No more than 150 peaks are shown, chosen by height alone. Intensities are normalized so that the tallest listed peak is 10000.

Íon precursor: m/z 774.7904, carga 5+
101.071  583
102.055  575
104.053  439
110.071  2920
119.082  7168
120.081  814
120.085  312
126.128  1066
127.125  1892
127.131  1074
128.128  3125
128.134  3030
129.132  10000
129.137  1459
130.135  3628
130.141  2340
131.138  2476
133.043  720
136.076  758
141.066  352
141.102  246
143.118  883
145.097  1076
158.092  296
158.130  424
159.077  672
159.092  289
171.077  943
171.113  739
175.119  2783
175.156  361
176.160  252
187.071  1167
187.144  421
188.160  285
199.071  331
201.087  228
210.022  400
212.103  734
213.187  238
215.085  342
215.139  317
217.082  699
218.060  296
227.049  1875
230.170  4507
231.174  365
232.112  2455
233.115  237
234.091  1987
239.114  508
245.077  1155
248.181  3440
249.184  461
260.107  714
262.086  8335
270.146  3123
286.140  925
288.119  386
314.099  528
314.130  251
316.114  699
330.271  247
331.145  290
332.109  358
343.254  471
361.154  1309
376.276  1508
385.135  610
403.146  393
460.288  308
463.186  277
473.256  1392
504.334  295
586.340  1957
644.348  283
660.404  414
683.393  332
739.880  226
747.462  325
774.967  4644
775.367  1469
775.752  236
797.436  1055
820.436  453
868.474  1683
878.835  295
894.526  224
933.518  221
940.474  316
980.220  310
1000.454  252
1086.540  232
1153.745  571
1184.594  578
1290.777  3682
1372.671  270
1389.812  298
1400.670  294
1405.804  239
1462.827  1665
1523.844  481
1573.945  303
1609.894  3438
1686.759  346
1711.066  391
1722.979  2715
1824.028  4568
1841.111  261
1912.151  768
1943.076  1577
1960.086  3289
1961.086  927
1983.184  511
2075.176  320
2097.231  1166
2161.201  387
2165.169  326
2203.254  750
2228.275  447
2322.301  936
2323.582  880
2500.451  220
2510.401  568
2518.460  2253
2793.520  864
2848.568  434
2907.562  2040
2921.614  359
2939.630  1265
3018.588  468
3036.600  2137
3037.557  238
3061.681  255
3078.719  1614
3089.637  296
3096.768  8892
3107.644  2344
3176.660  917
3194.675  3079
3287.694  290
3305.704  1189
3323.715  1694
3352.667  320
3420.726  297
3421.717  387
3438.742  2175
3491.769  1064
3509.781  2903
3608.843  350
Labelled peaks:
m/z 175.12: y1 +R
m/z 460.29: y4 +ATL
m/z 660.40: y6 +TV
m/z 820.44: y7 +C(cam)
m/z 933.52: y8 +L
m/z 1290.78: y9 +K(tmt)
m/z 1405.80: y10 +D
m/z 1462.83: y11 +G
m/z 1609.89: y12 +F
m/z 1722.98: y13 +L
m/z 1824.03: y14 +T
m/z 2161.20: y17 +SLH
m/z 2518.46: y18 +K(tmt)
m/z 2793.52: y20 +C(cam)D
m/z 2907.56: y21 +N
m/z 3036.60: y22 +E
m/z 3107.64: y23 +A
m/z 3194.68: y24 +S
m/z 3323.72: y25 +E
m/z 3438.74: y26 +D
m/z 3509.78: y27 +A
m/z 3608.84: y28 +V
m/z 262.09: b2 +TC(cam)
m/z 361.15: b3 +V
m/z 158.09: y1-NH3
m/z 1943.08: y15-H2O
m/z 2500.45: y18-H2O
m/z 3018.59: y22-H2O
m/z 3089.64: y23-H2O
m/z 3176.66: y24-H2O
m/z 3305.70: y25-H2O
m/z 3420.73: y26-H2O
m/z 3491.77: y27-H2O
m/z 234.09: a2
m/z 141.07: int(SA-H2O)
m/z 143.12: int(VA-CO)
m/z 159.08: int(SA)
m/z 171.11: int(VA)
m/z 187.07: int(AD)
m/z 187.14: int(TL-CO)
m/z 199.07: int(ES-H2O)
m/z 201.09: int(AE)
m/z 215.14: int(TL)
m/z 217.08: int(ES)
m/z 232.11: int(C(cam)V-CO)
m/z 239.11: int(HT)
m/z 245.08: int(DE)
m/z 260.11: int(C(cam)V)
m/z 286.14: int(VAD)
m/z 288.12: int(ESA)
m/z 314.10: int(DES-H2O)
m/z 316.11: int(ADE)
m/z 331.15: int(C(cam)VA)
m/z 332.11: int(DES)
m/z 403.15: int(ADES)
m/z 102.06: immonium E
m/z 110.07: immonium H
m/z 120.08: immonium F
m/z 133.04: immonium C(cam)
m/z 230.17: cleaved tag
m/z 126.13: tag reporter
m/z 127.13: tag reporter
m/z 127.13: tag reporter
m/z 128.13: tag reporter
m/z 128.13: tag reporter
m/z 129.13: tag reporter
m/z 129.14: tag reporter
m/z 130.14: tag reporter
m/z 130.14: tag reporter
m/z 131.14: tag reporter
m/z 231.17: cleaved tag isotope
m/z 233.12: int(C(cam)V-CO) isotope
m/z 3421.72: y26-H2O isotope
Peptide candidates:
* TC(cam)VADESAENC(cam)DK(tmt)SLHTLFGDK(tmt)LC(cam)TVATLR, probability 99%
PTMs: carbamidomethylation on C2, carbamidomethylation on C11, a TMT 6/10/11-plex tag on K13, a TMT 6/10/11-plex tag on K22 and carbamidomethylation on C24
Theoretical neutral mass: 3868.9163 Da
Share of listed intensity explained: 61%
Taxon: Homo sapiens
Precursor neutral mass: 3868.916 Da

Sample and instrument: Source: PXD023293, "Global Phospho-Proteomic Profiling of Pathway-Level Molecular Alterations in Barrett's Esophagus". This one is from Homo sapiens. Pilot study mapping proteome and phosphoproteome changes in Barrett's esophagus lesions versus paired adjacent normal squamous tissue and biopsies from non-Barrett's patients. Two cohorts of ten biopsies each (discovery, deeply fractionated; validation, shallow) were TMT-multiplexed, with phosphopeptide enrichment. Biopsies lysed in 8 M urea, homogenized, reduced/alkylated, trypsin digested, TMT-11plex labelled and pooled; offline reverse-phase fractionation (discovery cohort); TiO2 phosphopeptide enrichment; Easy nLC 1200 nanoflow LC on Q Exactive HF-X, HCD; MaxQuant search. Recorded for this sample: material: esophageal biopsy; multiplexed: Barrett's esophagus, paired adjacent normal and non-Barrett's control biopsies. The sample was digested using trypsin. Spectra were acquired on Q Exactive HF-X. Fragments with a clear isotope pattern were recalculated as singly charged ions.